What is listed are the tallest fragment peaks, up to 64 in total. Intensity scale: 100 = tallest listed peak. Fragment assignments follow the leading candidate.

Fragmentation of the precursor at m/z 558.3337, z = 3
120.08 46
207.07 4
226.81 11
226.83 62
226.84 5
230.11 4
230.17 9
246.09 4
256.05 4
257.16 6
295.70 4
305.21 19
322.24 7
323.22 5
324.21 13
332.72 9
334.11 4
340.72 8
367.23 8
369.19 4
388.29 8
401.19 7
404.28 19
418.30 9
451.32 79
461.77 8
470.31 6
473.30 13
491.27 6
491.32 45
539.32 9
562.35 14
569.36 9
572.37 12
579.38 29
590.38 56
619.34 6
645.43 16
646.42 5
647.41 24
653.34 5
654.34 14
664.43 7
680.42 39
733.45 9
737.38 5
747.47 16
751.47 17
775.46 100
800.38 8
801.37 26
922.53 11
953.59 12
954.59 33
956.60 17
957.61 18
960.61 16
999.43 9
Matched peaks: 451.32 y1, 579.38 y2, 680.42 y3, 340.72 y3^2+, 751.47 y4, 404.28 b1, 491.32 b2, 590.38 b3, 647.41 b4, 775.46 b5, 922.53 b6, 562.35 y2-17, 733.45 y4-18, 367.23 y4-18^2+, 473.30 b2-18, 572.37 b3-18, 747.47 a5, 230.11 int TQ, 120.08 F immonium, 305.21 tag ion
Possible peptides:
  (tmtpro)-VSVGQFATQK(tmtpro) (99%)
Chemical formula: C63[13C]14H127N15[15N]4O21
Error: -0.7 ppm
Bond coverage: 9 of 9
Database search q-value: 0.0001
Protein: A rare lipoprotein A (rlpA, Q6MI39)
Position in protein: 240-249
Measured neutral mass: 1671.979 Da
Order taken from the database: none

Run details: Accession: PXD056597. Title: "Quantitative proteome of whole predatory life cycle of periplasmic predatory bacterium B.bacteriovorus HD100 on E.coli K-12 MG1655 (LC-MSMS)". organism=Bdellovibrio bacteriovorus HD100. Experimental condition: strain: HD100 and K-12 MG1655; material: cell pellet; genotype: wild type; medium: Ca/HEPES buffer. Peptides were generated by digestion with trypsin. What were the spectra measured on? Orbitrap Fusion Lumos.